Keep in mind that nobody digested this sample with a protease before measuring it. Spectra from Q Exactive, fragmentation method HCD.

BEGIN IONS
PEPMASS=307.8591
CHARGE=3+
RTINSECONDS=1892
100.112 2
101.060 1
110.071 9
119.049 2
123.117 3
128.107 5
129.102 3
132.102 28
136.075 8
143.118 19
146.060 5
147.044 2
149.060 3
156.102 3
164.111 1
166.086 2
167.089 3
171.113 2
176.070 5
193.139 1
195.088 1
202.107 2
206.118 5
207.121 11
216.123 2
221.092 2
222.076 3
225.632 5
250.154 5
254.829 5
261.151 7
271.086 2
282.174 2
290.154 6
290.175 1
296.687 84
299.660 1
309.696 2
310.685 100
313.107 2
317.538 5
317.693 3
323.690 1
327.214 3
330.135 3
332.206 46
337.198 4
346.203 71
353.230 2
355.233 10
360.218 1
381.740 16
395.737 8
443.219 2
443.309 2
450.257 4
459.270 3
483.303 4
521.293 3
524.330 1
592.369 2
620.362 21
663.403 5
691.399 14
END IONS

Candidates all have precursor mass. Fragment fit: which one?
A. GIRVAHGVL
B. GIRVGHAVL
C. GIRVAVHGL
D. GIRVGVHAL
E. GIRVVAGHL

Selected: B, GIRVGHAVL.

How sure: 99%
Assigned peaks: y1 = 132.102 | b2 = 171.113 | b3 = 327.214 | b3^2 = 164.111 | b5 = 483.303 | b6 = 620.362 | b6^2 = 310.685 | b7 = 691.399 | b7^2 = 346.203 | b8^2 = 395.737 | b7-H2O^2 = 337.198 | a2 = 143.118 | a6 = 592.369 | a7 = 663.403 | internal GH = 195.088 | internal RVGH = 450.257 | Imm-H = 110.071